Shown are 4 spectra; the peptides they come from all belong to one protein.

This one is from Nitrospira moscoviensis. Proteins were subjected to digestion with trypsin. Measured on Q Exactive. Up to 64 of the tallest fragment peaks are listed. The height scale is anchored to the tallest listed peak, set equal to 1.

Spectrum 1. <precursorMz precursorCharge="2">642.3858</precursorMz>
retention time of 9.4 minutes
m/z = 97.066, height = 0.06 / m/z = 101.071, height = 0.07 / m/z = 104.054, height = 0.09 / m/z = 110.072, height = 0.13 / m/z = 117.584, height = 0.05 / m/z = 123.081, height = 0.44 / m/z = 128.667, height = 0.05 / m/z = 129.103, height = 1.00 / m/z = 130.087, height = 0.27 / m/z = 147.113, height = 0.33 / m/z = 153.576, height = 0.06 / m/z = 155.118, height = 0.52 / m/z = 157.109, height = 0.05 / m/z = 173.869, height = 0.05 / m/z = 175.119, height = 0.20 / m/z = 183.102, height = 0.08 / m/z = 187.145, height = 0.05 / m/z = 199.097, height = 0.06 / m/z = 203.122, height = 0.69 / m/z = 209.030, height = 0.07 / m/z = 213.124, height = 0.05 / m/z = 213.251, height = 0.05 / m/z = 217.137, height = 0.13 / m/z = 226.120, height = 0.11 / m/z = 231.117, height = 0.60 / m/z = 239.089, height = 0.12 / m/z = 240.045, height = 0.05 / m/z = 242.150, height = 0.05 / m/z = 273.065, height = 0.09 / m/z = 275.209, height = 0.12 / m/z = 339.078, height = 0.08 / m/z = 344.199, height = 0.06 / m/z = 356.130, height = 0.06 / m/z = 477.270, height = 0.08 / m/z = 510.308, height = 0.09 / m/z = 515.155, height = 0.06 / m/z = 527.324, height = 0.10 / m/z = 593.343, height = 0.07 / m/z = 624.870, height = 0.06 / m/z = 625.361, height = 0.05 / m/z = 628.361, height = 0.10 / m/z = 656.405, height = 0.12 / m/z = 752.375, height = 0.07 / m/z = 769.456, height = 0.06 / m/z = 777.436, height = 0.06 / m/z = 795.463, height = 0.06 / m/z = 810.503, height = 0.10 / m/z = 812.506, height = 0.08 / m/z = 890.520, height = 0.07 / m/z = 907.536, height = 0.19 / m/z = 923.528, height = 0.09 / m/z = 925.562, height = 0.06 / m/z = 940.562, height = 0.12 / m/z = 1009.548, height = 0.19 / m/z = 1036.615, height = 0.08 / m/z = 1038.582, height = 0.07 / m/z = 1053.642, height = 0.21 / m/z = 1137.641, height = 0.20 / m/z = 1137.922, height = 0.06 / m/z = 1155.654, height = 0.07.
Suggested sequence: VMIQRPLGNKK
Match probability: 99%
Fragment annotation: 129.103 = y1-H2O | 203.122 = a2 | 231.117 = b2 | 147.113 = y1 | 130.087 = y1-NH3 | 1053.642 = y9 | 1137.641 = b10 | 1009.548 = b9 | 275.209 = y2 | 656.405 = y6 | 940.562 = y8 | 628.361 = b5 | 527.324 = y9^2 | 104.054 = imm M | 923.528 = y8-NH3 | 1036.615 = y9-NH3 | 812.506 = y7 | 101.071 = imm Q | 344.199 = b3 | 242.150 = int IQ

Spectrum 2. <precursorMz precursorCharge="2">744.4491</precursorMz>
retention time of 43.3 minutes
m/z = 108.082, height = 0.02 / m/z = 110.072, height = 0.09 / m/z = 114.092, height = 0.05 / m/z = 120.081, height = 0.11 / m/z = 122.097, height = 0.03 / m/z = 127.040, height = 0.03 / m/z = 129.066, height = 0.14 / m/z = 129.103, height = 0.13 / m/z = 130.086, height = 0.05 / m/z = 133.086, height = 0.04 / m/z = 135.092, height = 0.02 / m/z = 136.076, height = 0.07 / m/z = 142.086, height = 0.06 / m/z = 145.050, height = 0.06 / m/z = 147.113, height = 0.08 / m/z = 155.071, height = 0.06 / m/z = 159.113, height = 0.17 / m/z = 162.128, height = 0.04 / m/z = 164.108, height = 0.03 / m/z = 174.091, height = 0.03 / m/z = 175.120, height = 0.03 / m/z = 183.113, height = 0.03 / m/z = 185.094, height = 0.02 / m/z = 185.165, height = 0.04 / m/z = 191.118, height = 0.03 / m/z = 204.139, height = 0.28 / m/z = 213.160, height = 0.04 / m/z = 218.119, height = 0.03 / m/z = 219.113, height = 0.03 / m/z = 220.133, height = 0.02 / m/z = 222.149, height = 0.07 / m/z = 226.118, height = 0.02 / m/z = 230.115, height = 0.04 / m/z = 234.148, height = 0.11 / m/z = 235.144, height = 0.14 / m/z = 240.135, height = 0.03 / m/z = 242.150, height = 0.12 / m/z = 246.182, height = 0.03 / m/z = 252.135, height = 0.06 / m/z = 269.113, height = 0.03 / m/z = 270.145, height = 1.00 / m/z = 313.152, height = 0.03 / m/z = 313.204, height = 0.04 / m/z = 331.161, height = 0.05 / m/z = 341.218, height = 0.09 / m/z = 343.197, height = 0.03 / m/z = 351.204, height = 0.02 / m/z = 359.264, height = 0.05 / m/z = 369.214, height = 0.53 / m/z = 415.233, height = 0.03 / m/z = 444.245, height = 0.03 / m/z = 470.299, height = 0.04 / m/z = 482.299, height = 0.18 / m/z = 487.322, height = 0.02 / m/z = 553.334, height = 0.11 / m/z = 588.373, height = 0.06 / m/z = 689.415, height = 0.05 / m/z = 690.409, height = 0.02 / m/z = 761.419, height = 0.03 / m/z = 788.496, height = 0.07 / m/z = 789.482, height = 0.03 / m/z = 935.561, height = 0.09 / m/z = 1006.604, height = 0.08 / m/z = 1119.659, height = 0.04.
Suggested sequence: (+27.99)-LQVLAFVTTQLVK
Match probability: 90%
Fragment annotation: 270.145 = b2 | 369.214 = b3 | 482.299 = b4 | 129.103 = y1-H2O | 242.150 = a2 | 553.334 = b5 | 120.081 = imm F | 341.218 = a3 | 935.561 = y8 | 1006.604 = y9 | 147.113 = y1 | 788.496 = y7 | 252.135 = b2-H2O | 588.373 = y5 | 142.086 = b1 | 359.264 = y3 | 689.415 = y6 | 331.161 = int TTQ | 130.086 = y1-NH3 | 114.092 = a1 | 230.115 = int TQ | 213.160 = int VL | 185.165 = int VL-CO | 470.299 = y4-NH3 | 191.118 = int AF-CO | 444.245 = int TTQL | 246.182 = y2 | 343.197 = int TQL | 219.113 = int AF | 313.152 = int TTQ-H2O | 487.322 = y4 | 351.204 = b3-H2O

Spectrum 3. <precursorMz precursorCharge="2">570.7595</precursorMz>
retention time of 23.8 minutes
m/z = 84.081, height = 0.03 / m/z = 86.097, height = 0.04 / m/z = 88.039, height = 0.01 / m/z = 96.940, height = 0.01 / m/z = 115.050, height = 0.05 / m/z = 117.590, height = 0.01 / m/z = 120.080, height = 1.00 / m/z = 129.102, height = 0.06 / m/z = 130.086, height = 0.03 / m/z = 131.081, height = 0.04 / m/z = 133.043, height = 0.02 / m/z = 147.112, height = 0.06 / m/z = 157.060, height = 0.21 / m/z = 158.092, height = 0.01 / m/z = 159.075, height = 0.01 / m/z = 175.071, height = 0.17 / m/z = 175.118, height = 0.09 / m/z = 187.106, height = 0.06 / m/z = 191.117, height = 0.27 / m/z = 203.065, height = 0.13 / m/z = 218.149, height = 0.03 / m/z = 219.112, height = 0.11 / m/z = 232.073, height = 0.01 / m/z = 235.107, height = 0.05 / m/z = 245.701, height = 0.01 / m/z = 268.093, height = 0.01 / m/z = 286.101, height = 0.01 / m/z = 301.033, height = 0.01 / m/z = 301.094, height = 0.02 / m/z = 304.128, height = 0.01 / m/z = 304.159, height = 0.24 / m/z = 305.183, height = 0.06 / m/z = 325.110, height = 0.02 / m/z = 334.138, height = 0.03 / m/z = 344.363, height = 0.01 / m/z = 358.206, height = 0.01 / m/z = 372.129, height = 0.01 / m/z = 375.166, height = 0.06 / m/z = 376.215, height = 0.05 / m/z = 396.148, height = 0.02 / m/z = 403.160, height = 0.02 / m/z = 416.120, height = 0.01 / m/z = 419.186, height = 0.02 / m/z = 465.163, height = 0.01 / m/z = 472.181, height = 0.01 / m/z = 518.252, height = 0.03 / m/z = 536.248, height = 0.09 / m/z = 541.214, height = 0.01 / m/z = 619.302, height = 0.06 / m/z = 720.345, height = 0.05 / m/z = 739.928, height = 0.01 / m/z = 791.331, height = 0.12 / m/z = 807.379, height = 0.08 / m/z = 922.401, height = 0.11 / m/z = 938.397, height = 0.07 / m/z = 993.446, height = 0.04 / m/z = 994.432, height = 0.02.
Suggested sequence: FADSTTVDER
Match probability: 99%
Fragment annotation: 120.080 = imm F | 191.117 = a2 | 304.159 = y2 | 175.071 = int DS-CO | 203.065 = int DS | 922.401 = y8 | 219.112 = b2 | 175.118 = y1 | 807.379 = y7 | 619.302 = y5 | 720.345 = y6 | 993.446 = y9 | 334.138 = b3 | 518.252 = y4 | 403.160 = b4-H2O | 419.186 = y3 | 158.092 = y1-NH3 | 88.039 = imm D

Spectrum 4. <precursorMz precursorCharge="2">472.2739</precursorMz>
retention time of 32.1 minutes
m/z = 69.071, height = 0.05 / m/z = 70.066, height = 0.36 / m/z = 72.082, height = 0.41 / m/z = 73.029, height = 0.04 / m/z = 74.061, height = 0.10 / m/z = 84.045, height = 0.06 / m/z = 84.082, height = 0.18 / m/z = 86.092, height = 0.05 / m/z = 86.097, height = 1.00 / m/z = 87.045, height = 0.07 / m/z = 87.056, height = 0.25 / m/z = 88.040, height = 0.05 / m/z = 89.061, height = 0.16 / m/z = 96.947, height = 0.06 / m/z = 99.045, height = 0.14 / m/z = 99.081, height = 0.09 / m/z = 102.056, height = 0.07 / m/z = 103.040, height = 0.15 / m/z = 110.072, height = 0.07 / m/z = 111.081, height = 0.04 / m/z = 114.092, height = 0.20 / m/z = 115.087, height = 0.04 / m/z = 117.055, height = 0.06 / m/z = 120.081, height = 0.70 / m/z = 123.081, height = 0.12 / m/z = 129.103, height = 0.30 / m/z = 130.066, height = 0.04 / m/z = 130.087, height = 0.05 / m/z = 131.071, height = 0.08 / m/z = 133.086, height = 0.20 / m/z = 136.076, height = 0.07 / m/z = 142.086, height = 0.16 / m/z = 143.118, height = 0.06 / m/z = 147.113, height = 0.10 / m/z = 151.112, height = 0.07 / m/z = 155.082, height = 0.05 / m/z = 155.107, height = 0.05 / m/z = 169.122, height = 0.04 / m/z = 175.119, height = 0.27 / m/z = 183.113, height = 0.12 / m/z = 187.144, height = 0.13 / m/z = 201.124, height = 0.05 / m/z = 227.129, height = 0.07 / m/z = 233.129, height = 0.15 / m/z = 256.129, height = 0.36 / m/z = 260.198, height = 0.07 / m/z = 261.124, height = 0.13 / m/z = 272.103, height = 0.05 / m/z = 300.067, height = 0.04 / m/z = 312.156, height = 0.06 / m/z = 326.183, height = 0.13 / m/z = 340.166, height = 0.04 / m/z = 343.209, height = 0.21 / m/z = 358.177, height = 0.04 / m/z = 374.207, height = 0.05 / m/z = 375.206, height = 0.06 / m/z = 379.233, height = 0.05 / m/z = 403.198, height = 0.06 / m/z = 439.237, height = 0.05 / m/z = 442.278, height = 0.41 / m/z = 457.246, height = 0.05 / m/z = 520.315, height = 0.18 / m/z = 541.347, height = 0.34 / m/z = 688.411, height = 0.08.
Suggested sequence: (+27.99)-INFVVPAR
Match probability: 90%
Fragment annotation: 86.097 = imm L/I | 120.081 = imm F | 442.278 = y4 | 72.082 = imm V | 70.066 = imm P | 256.129 = b2 | 541.347 = y5 | 175.119 = y1 | 87.056 = imm N | 343.209 = y3 | 114.092 = a1 | 142.086 = b1 | 326.183 = y3-NH3 | 688.411 = y6 | 375.206 = a3 | 403.198 = b3

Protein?
Putative Nitrite oxidoreductase, cytochrome c containing membrane subunit (NITMOv2_3640, A0A0K2GHE3).

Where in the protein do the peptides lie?
LQVLAFVTTQLVK (146-158), FADSTTVDER (265-274), INFVVPAR (305-312), VMIQRPLGNKK (498-508).

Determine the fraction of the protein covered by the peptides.
42 of the 591 residues, or 7%.